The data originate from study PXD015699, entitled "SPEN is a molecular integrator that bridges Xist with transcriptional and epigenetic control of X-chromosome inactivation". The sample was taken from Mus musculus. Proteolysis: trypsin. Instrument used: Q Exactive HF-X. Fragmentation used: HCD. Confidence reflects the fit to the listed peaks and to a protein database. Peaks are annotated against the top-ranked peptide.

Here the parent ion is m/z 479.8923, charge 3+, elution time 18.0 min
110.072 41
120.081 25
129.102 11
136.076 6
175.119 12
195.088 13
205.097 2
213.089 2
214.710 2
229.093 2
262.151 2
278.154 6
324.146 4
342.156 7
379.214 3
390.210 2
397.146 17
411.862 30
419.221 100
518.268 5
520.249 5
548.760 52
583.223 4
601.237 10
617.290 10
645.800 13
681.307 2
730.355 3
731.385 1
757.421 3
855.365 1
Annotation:
| m/z | ion |
|---|---|
| 110.07 | Imm-H |
| 120.08 | Imm-F |
| 136.08 | Imm-Y |
| 175.12 | y(1)+ |
| 195.09 | int. GH |
| 205.10 | b(2)+ |
| 262.15 | y(2)+ |
| 324.15 | b(3)-H2O+ |
| 342.16 | b(3)+ |
| 390.21 | y(3)+ |
| 397.15 | int. HGSD |
| 411.86 | y(10)+++ |
| 419.22 | y(6)++ |
| 518.27 | y(4)+ |
| 520.25 | y(8)++ |
| 548.76 | y(9)++ |
| 583.22 | b(6)-H2O+ |
| 601.24 | b(6)+ |
| 617.29 | y(10)++ |
| 645.80 | y(11)++ |
Hits:
- FGHGSDYRQQSR (prob. 0.99)
Mass error: +0.4 ppm
Cleavages seen: 9 of 11
Source protein: SAFB-like transcription modulator (Sltm, Q8CH25)
Position in protein: 754-765
Protein's organism: Mus musculus
Neutral mass: 1436.655 Da